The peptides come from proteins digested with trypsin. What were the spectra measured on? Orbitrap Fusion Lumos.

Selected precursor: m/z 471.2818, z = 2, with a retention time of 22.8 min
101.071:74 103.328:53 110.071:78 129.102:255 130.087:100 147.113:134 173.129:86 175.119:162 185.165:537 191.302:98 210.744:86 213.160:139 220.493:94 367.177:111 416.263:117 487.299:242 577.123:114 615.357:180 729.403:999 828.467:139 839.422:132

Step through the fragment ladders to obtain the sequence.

Precursor record: m/z 471.2818 | charge 2+ | neutral mass 940.549 Da.

Stepping through the y ions from the C-terminus, beginning from water plus a proton (19.018):
y1 175.119: +156.101 = R
y3 416.263: +241.144 = a gap consistent with L/I + Q
y4 487.299: +71.036 = A
y5 615.357: +128.058 = Q
y6 729.403: +114.046 = N
y7 828.467: +99.064 = V
The last y ion falls 113.09 short of MH+, which corresponds to L/I

Together the steps give LVNQA[gap 241.144]R, with each open stretch written as its mass. Each L may be isoleucine.

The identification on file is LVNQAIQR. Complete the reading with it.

IQ weighs 241.143, for the gap of 241.144.
Total: 940.545 Da calculated, 940.549 Da from the precursor.

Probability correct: 0.98
Identified fragments: immonium Q (101.071), y1 (175.119), a2 (185.165), b2 (213.160), y3 (416.263), y4 (487.299), y5 (615.357), y6 (729.403), y7 (828.467)